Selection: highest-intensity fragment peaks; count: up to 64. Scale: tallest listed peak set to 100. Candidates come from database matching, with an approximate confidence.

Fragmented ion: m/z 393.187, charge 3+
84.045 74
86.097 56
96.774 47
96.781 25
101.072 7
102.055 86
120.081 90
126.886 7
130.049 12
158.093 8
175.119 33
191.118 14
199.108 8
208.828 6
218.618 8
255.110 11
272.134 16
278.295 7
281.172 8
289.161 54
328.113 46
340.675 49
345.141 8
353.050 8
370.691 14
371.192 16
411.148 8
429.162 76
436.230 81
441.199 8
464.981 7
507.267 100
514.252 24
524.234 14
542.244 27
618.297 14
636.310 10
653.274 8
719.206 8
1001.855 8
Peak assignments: y4 507.27; F immonium 120.08; E immonium 102.06; y3 436.23; b4 429.16; E-H2O immonium 84.05; L/I immonium 86.10; y2 289.16; int(PDD) 328.11; y1 175.12; b5 542.24; a5 514.25; y2-NH3 272.13; b5-H2O 524.23; y5-H2O 618.30; y5 636.31; int(PDDL) 441.20; b4-H2O 411.15; y1-NH3 158.09; b2 199.11; y3++ 218.62; b6-H2O 653.27
Possible peptides:
  TPDDLEAFNR: almost certain, 99%
Modifications: none
Elemental formula: C50H76N14O19
Calculated mass: 1176.5411 Da
Bonds covered: 7 of 9
Protein: Putative cysteine protease YraA (yraA, O06006)
Observed mass: 1176.539 Da

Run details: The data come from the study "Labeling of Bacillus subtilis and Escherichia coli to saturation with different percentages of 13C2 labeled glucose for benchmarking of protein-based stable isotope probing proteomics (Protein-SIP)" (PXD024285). The study covers Escherichia coli and Bacillus subtilis subsp. subtilis 6051-HGW. The sample: strain: ATCC 6051; material: cells; medium: Bacillus minimal medium with glucose; treatment: glucose-2-13C labeling; dose: 0% 13C2 glucose (natural abundance). Cleaved with trypsin. Acquired on Q Exactive Plus with HCD.